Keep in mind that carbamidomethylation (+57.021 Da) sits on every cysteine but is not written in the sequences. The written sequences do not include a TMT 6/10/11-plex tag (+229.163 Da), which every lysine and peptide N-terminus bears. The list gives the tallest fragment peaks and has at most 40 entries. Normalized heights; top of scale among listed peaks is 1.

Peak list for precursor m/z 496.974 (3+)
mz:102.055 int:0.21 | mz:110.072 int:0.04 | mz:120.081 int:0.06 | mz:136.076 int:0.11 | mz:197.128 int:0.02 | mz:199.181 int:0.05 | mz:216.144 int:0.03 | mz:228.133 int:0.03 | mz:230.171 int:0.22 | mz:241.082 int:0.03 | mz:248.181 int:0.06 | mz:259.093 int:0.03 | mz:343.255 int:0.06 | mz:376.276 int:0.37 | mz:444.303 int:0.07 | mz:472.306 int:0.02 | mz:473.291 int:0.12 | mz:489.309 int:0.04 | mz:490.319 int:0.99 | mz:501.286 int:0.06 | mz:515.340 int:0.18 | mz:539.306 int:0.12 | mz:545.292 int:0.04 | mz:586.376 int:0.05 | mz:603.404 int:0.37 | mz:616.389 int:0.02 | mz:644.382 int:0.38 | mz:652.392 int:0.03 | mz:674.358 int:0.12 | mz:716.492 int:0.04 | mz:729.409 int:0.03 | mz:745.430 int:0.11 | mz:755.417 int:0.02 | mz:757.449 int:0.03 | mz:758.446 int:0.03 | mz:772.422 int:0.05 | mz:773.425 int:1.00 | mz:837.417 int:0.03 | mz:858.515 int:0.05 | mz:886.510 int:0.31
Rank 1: LTAEELLNK
Match probability: 99%
Formula: C61[13C]8H119N13[15N]2O20
Share of listed intensity explained: 84%
Backbone bonds with an ion: 8 of 8
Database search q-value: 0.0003
Observed mass: 1487.900 Da
Order not fixed by the main ion series: none
Annotation:
mz:102.055 int:0.21 "immonium E" | mz:110.072 int:0.04 "?" | mz:120.081 int:0.06 "?" | mz:136.076 int:0.11 "?" | mz:197.128 int:0.02 "?" | mz:199.181 int:0.05 "?" | mz:216.144 int:0.03 "?" | mz:228.133 int:0.03 "internal LN" | mz:230.171 int:0.22 "cleaved tag" | mz:241.082 int:0.03 "internal EE-H2O" | mz:248.181 int:0.06 "?" | mz:259.093 int:0.03 "internal EE" | mz:343.255 int:0.06 "b1" | mz:376.276 int:0.37 "y1" | mz:444.303 int:0.07 "b2" | mz:472.306 int:0.02 "y2-H2O" | mz:473.291 int:0.12 "y2-NH3" | mz:489.309 int:0.04 "?" | mz:490.319 int:0.99 "y2" | mz:501.286 int:0.06 "?" | mz:515.340 int:0.18 "b3" | mz:539.306 int:0.12 "?" | mz:545.292 int:0.04 "?" | mz:586.376 int:0.05 "y3-NH3" | mz:603.404 int:0.37 "y3" | mz:616.389 int:0.02 "a4" | mz:644.382 int:0.38 "b4" | mz:652.392 int:0.03 "?" | mz:674.358 int:0.12 "?" | mz:716.492 int:0.04 "y4" | mz:729.409 int:0.03 "?" | mz:745.430 int:0.11 "a5" | mz:755.417 int:0.02 "b5-H2O" | mz:757.449 int:0.03 "?" | mz:758.446 int:0.03 "?" | mz:772.422 int:0.05 "?" | mz:773.425 int:1.00 "b5" | mz:837.417 int:0.03 "?" | mz:858.515 int:0.05 "a6" | mz:886.510 int:0.31 "b6"

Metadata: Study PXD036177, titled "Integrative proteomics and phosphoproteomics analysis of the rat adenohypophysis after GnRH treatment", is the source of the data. The sample comes from Rattus norvegicus. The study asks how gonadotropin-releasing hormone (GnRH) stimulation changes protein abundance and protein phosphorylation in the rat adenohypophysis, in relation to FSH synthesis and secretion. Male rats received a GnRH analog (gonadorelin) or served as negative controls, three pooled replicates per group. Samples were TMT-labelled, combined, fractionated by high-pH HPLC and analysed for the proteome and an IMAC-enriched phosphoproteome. Sample details: material: adenohypophysis; multiplexed conditions: negative control and GnRH (gonadorelin) treated. The protease used was trypsin. These are HCD spectra acquired on Q Exactive HF.